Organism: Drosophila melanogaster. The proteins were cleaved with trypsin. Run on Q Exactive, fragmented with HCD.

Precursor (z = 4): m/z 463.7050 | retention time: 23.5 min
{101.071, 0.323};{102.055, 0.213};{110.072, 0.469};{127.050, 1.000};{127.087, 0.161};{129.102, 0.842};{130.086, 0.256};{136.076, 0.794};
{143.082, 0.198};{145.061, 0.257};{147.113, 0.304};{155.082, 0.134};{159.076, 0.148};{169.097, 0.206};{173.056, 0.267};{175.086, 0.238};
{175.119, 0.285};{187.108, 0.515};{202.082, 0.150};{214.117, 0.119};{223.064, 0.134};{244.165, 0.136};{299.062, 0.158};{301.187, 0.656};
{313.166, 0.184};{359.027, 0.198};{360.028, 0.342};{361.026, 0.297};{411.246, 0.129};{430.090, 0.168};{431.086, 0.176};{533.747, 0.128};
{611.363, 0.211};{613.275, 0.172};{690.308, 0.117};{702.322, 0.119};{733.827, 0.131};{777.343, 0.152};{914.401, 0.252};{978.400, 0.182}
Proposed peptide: GDVNSAW(+15.99)KHDM(+15.99)YDGPK
Match confidence: 0.35
Not ruled out: none of these (0.65)
Neutral mass: 1850.791 Da
Ions assigned: 110.072 (immonium H), 129.102 (y1-18), 130.086 (y1-17), 136.076 (immonium Y), 145.061 (a2), 147.113 (y1), 173.056 (b2), 244.165 (y2), 301.187 (y3), 690.308 (y11^2+), 733.827 (y12^2+), 777.343 (y7-64), 914.401 (y8-64), 978.400 (y8)